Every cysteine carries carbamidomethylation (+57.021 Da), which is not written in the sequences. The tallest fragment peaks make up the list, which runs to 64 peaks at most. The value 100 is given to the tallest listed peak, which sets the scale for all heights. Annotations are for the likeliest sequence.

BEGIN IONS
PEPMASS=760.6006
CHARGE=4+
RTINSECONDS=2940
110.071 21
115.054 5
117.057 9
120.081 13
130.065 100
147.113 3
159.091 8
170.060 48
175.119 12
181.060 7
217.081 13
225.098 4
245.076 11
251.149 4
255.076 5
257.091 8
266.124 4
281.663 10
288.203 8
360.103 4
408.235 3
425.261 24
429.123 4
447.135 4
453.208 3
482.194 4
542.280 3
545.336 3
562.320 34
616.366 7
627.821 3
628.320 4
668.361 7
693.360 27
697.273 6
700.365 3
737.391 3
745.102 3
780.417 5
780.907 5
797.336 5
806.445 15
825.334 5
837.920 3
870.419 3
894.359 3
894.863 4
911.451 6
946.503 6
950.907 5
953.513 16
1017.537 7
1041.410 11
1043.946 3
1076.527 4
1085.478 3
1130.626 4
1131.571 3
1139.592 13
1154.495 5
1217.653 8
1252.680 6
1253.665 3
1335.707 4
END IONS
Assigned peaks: y1 +R 175.12; y2 +L 288.20; y3 +H 425.26; y4 +H 562.32; y4^2+ 281.66; y5 +M 693.36; y6 +L 806.45; y7 +F 953.51; y8 +W 1139.59; y9 +L 1252.68; y10^2+ +M[Oxidation] 700.37; b2 +DE 245.08; b3 +D 360.10; b4 +S 447.14; b6 +LH 697.27; b7 +Q 825.33; b9 +TD 1041.41; b10 +L 1154.50; b15^2+ 894.36; b16^2+ +L 950.91; b17^2+ +W 1043.95; y3-17 408.24; y10-64 1335.71; y10-64^2+ 668.36; b4-18 429.12; a2 217.08; a7 797.34; internal SH 225.10; internal LH 251.15; internal HQ 266.12; internal DSLH 453.21; imm(H) 110.07; imm(F) 120.08; imm(W) 159.09; b15^2+ isotope 894.86
Candidates, best first:
  DEDSLHQTDLFDSHM[Oxidation]LWFLMHHLR	99%
Modifications: oxidation on M15
Chemical formula: C135H195N37O40S2
Calculated monoisotopic mass: 3038.3803 Da
Protein match: DDB1- and CUL4-associated factor 8 (DCAF8, Q5TAQ9)

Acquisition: Species sampled: Homo sapiens. The peptides result from digestion with trypsin. Acquired with HCD fragmentation.